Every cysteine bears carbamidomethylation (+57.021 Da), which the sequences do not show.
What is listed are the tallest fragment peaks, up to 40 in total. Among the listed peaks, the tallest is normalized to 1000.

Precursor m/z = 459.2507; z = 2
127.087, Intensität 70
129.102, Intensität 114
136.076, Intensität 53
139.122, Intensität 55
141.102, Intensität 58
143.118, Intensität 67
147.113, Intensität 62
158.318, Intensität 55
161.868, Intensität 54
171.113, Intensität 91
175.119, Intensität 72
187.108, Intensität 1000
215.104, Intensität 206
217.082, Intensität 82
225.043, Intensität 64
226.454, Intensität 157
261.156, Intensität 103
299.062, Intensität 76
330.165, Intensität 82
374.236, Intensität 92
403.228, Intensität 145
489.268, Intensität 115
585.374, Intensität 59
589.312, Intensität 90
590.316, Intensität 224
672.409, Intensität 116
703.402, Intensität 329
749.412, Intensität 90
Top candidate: DVLTDLNK (very strong, 99%)
PTMs: none; Molecular formula: C39H68N10O15; Theoretical neutral mass: 916.4866 Da; Precursor error: +0.3 ppm; Matched intensity: 61%; Cleavages seen: 5 of 7; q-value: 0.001
What each peak is:
127.087, Intensität 70 = ?
129.102, Intensität 114 = y(1)-18
136.076, Intensität 53 = ?
139.122, Intensität 55 = ?
141.102, Intensität 58 = ?
143.118, Intensität 67 = ?
147.113, Intensität 62 = y(1)
158.318, Intensität 55 = ?
161.868, Intensität 54 = ?
171.113, Intensität 91 = ?
175.119, Intensität 72 = ?
187.108, Intensität 1000 = a(2)
215.104, Intensität 206 = b(2)
217.082, Intensität 82 = internal TD
225.043, Intensität 64 = ?
226.454, Intensität 157 = ?
261.156, Intensität 103 = y(2)
299.062, Intensität 76 = ?
330.165, Intensität 82 = internal LTD
374.236, Intensität 92 = ?
403.228, Intensität 145 = ?
489.268, Intensität 115 = y(4)
585.374, Intensität 59 = ?
589.312, Intensität 90 = ?
590.316, Intensität 224 = y(5)
672.409, Intensität 116 = ?
703.402, Intensität 329 = y(6)
749.412, Intensität 90 = ?

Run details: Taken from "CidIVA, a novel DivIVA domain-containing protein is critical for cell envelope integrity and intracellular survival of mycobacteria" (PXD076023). Conditions of this sample: organism: Mycobacterium smegmatis; material: cell lysate immunoprecipitate; treatment: anti-FLAG pull-down; time: 12 h growth. Proteins were proteolysed with trypsin. Instrument: orbitrap; fragmentation: HCD.